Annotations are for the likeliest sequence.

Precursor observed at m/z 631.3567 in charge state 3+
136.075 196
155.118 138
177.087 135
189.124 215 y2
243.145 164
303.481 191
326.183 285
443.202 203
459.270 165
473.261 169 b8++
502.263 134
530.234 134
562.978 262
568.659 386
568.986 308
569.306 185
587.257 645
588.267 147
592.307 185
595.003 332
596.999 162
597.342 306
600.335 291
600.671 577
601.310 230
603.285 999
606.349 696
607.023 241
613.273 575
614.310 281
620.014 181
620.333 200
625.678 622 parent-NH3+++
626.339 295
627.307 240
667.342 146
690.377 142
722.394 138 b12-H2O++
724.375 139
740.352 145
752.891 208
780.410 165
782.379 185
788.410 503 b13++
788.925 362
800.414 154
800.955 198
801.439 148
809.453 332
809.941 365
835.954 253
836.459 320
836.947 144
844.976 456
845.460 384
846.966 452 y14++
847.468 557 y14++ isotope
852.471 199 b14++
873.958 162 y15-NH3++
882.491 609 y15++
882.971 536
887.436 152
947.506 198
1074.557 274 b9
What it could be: {"KAFSRQNIEKKMNKLG": "90%"}
Mass error: +1.1 ppm
Explained intensity: 21%
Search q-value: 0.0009
Precursor neutral mass: 1891.048 Da

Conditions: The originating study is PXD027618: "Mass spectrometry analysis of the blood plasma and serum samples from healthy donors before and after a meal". organism=Homo sapiens. The sample: material: blood serum; clinical group: healthy; extract: endogenous peptides (below 10 kDa ultrafiltrate, C18 desalted). Protease: none. Data acquired on Q Exactive HF.